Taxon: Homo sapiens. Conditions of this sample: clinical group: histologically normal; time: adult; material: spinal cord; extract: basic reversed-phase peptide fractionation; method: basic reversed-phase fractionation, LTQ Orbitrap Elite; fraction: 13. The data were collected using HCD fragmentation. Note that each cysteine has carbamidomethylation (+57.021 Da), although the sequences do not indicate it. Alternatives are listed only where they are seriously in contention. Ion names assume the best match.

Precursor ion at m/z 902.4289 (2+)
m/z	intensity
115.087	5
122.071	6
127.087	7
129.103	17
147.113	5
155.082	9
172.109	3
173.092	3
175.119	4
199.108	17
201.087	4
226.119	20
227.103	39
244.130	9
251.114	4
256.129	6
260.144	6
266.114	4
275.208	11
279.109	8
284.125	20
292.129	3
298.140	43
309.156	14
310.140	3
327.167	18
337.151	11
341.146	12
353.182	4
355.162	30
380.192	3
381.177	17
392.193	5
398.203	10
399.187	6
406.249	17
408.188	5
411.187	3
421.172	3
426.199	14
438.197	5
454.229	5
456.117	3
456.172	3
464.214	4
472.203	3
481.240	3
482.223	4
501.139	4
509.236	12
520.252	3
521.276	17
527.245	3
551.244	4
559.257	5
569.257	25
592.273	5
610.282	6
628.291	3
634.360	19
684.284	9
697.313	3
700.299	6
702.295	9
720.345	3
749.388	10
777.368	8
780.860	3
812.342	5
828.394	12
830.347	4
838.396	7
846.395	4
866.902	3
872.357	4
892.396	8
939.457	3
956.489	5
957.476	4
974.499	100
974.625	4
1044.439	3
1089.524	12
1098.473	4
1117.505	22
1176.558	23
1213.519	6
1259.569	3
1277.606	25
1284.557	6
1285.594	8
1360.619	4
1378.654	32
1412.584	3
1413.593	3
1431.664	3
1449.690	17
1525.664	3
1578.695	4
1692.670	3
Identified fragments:
ion	m/z
y_1+	147.11
y_2+	275.21
y_3+	406.25
y_4+	521.28
y_5+	634.36
y_6+	749.39
y_8+	974.50
y_9+	1089.52
y_10+	1176.56
y_11+	1277.61
y_12+	1378.65
y_13+	1449.69
y_15++	838.40
y_16++	866.90
b_3+	226.12
b_4+	355.16
b_5+	426.20
b_6+	527.25
b_7+	628.29
b_9+	830.35
y_1-H2O+	129.10
y_8-H2O+	956.49
y_8-NH3+	957.48
y_14-H2O++	780.86
b_4-H2O+	337.15
b_5-H2O+	408.19
b_6-H2O+	509.24
b_7-H2O+	610.28
b_8-H2O+	697.31
b_9-H2O+	812.34
a_4+	327.17
a_5+	398.20
internal GP-CO	127.09
internal GP	155.08
internal AT	173.09
internal PE-CO	199.11
internal EA	201.09
internal PE	227.10
internal MK	260.14
internal GPE-H2O	266.11
internal GPE	284.13
internal PEA	298.14
internal DPQ	341.15
internal PEAT	399.19
internal PQDL	454.23
internal DPQD	456.17
internal QDLD	472.20
internal PQDLD	569.26
internal PQDLDM	700.30
Interpretation: AGPEATTSDPQDLDMKK
Certainty: secure, 99%
Modifications: none
Molecular formula: C74H122N20O30S
Monoisotopic mass: 1802.8356 Da
Mass error: +4.2 ppm
Intensity explained: 71%
Bond coverage: 15 of 16
Protein's organism: Homo sapiens